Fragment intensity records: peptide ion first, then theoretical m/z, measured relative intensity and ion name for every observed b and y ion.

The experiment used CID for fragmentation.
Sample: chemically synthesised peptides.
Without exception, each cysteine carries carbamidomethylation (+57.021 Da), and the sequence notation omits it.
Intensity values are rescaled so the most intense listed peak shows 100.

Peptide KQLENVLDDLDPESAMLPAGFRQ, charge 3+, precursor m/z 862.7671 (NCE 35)
303.178	2	y2
338.182	3	y6++
394.724	1	y7++
499.287	2	b4
507.267	4	y4
528.272	1	b9++
578.305	2	y5
584.814	1	b10++
642.328	2	b11++
652.327	21	y12++
675.357	95	y6
690.854	1	b12++
709.840	2	y13++
712.399	3	b6
755.375	4	b13++
766.382	2	y14++
788.441	17	y7
798.891	17	b14++
823.896	5	y15++
825.483	10	b7
834.410	21	b15++
899.930	28	b16++
919.482	14	y8
937.951	2	y17++
940.510	3	b8
956.472	100	b17++
987.485	2	y18++
990.519	4	y9
1040.517	12	b19++
1044.507	4	y19++
1055.537	3	b9
1069.028	2	b20++
1077.551	5	y10
1109.028	1	y20++
1142.562	8	b21++
1165.570	2	y21++
1168.621	4	b10
1206.594	2	y11
1220.612	34	b22++
1229.600	2	y22++
1283.648	11	b11
1303.646	3	y12

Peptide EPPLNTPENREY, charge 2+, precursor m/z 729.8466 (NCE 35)
467.225	1	y3
551.282	2	b5
568.273	2	y9++
581.268	2	y4
616.799	12	y10++
639.310	2	b11++
652.330	3	b6
665.325	2	y11++
807.363	17	y6
908.411	100	y7
1022.454	14	y8
1232.591	3	y10

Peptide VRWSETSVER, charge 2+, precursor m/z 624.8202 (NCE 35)
175.119	2	y1
256.177	15	b2
296.158	2	y5++
304.162	4	y2
380.193	1	b6++
403.230	8	y3
404.196	3	y7++
423.709	2	b7++
442.256	5	b3
473.243	5	b8++
490.262	12	y4
497.235	1	y8++
529.288	7	b4
537.764	1	b9++
575.286	9	y9++
591.310	71	y5
658.331	43	b5
720.352	13	y6
759.378	8	b6
807.384	37	y7
846.410	15	b7
945.479	27	b8
993.464	100	y8
1074.521	71	b9

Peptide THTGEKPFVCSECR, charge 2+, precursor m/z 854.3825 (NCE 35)
239.114	1	b2
335.150	9	y2
340.162	7	b3
397.183	2	b4
464.192	2	y3
499.259	1	b9++
526.226	16	b5
527.726	5	y8++
551.224	4	y4
591.773	2	y9++
654.321	18	b6
656.295	2	y10++
684.805	2	y11++
711.255	13	y5
735.329	31	y12++
767.327	1	b13++
803.859	7	y13++
810.323	11	y6
898.442	2	b8
957.392	3	y7
997.510	6	b9
1054.444	100	y8
1157.541	3	b10
1182.539	19	y9
1311.582	3	y10
1368.604	18	y11
1373.615	6	b12
1469.651	11	y12

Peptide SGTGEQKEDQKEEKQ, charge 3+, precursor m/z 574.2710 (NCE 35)
246.108	3	b3
275.171	5	y2
331.179	3	y5++
395.209	46	y6++
404.214	9	y3
432.173	2	b5
452.722	13	y7++
466.701	2	b9++
517.243	68	y8++
530.731	8	b10++
533.257	12	y4
560.231	11	b6
581.291	2	y9++
594.778	2	b11++
645.320	16	y10++
659.299	8	b12++
661.352	8	y5
688.326	3	b7
709.842	15	y11++
723.821	18	b13++
738.352	74	y12++
787.868	100	b14++
789.410	47	y6
817.369	20	b8
904.437	1	y7
932.396	40	b9
1033.480	2	y8
1060.454	3	b10
1188.549	1	b11

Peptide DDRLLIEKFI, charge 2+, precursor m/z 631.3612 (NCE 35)
231.061	2	b2
279.170	14	y2
387.162	3	b3
407.265	7	y3
492.280	3	b8++
500.246	5	b4
516.334	16	y8++
536.308	6	y4
565.814	100	b9++
573.848	34	y9++
613.330	17	b5
649.392	2	y5
726.414	33	b6
855.457	43	b7
983.552	45	b8

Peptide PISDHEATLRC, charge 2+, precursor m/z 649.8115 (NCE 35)
211.144	2	b2
298.176	4	b3
310.663	1	y5++
335.150	13	y2
413.203	36	b4
426.198	2	b8++
443.714	21	y7++
448.234	12	y3
501.227	1	y8++
544.743	100	y9++
549.281	28	y4
550.262	31	b5
560.791	90	b10++
601.285	49	y10++
620.318	78	y5
679.305	16	b6
749.361	59	y6
750.342	24	b7
851.389	16	b8
886.420	91	y7
964.473	5	b9
1001.447	15	y8
1088.479	57	y9

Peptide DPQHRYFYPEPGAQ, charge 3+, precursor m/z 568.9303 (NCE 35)
218.114	2	y2
372.188	25	y4
554.254	6	b8++
667.302	88	b10++
715.828	2	b11++
744.339	27	b12++
779.857	100	b13++

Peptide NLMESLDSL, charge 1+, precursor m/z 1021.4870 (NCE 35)
334.161	2	y3
359.175	7	b3
488.217	21	b4
534.277	10	y5
575.249	20	b5
663.320	19	y6
688.333	50	b6
794.360	25	y7
803.360	90	b7
890.392	100	b8
907.444	5	y8

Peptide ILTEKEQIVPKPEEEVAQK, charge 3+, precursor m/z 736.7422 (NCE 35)
227.175	3	b2
328.223	1	b3
346.208	2	y3
445.277	7	y4
457.266	2	b4
465.232	11	y8++
478.277	2	b8++
527.811	1	b9++
529.280	3	y9++
574.320	3	y5
577.806	44	y10++
585.361	6	b5
627.340	14	y11++
683.882	2	y12++
688.911	1	b12++
703.362	5	y6
714.403	4	b6
747.912	4	y13++
812.433	22	y14++
817.954	2	b14++
832.405	2	y7
842.462	10	b7
876.481	27	y15++
882.475	6	b15++
929.457	78	y8
932.009	14	b16++
941.002	27	y16++
955.546	21	b8
967.528	6	b17++
991.526	100	y17++
1031.557	12	b18++
1048.068	7	y18++
1054.614	44	b9
1057.552	5	y9
1154.605	47	y10
1253.674	3	y11
1279.762	2	b11

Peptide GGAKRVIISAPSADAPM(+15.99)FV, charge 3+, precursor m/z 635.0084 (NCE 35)
265.155	11	y2
477.298	6	b10++
509.243	31	y4
525.825	5	b11++
569.352	2	b6
580.280	5	y5
604.859	6	b13++
662.373	8	b14++
695.307	1	y6
697.891	69	b15++
746.418	2	b16++
819.935	100	b17++
893.469	37	b18++
894.987	7	y17++
950.429	2	y9

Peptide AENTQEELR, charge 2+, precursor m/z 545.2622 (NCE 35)
175.119	12	y1
201.087	28	b2
288.203	48	y2
315.130	11	b3
388.201	6	y6++
416.178	24	b4
417.246	37	y3
445.222	69	y7++
509.744	15	y8++
673.279	12	b6
674.347	52	y5
775.394	41	y6
802.321	12	b7
889.437	100	y7
915.405	11	b8

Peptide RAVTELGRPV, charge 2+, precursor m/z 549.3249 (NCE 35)
215.139	11	y2
327.214	4	b3
371.240	1	y3
428.262	13	y4
442.259	100	b8++
471.274	2	y9++
490.785	12	b9++
541.346	28	y5
557.304	16	b5
670.388	11	y6
727.410	9	b7
771.436	7	y7
870.504	6	y8
883.511	2	b8
941.541	10	y9